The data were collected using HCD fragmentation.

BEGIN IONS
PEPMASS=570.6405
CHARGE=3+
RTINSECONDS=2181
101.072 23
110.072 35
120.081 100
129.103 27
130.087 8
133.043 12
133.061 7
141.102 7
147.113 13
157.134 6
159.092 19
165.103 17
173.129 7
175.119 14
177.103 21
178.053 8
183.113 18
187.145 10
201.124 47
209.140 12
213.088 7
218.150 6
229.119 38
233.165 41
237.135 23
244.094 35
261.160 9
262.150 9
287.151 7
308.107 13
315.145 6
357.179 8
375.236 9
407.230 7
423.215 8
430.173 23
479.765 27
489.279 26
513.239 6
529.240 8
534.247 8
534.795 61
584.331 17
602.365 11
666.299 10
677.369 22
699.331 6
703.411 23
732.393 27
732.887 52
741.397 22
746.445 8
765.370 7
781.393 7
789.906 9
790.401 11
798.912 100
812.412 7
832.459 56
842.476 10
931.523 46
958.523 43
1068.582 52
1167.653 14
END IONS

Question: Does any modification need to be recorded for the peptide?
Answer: No, none.

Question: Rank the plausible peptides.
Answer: IDQWVHVETLNLSR
Confidence: 0.99

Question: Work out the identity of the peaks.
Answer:
101.072: Q immonium
110.072: H immonium
159.092: W immonium
175.119: y1
201.124: a2
209.140: internal VH-CO
229.119: b2
237.135: internal VH
244.094: internal DQ
262.150: y2
287.151: internal QW-CO
315.145: internal QW
357.179: b3
375.236: y3
423.215: internal WVH
430.173: internal DQW
489.279: y4
529.240: internal DQWV
534.795: y9++
584.331: y10++
602.365: y5
677.369: y11++
703.411: y6
732.393: y12-H2O++
732.887: y12-NH3++
741.397: y12++
789.906: y13-H2O++
790.401: y13-NH3++
798.912: y13++
832.459: y7
931.523: y8
1068.582: y9
1167.653: y10

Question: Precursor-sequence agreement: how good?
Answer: The error is +5.8 ppm, given a calculated m/z of 570.6372.

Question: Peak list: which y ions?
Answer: y1, y2, y3, y4, y5, y6, y7, y8, y9, y10, y11, y12 and y13.

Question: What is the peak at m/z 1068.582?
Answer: m/z 1068.582 represents y9, namely the last 9 residues (HVETLNLSR), charge 1+.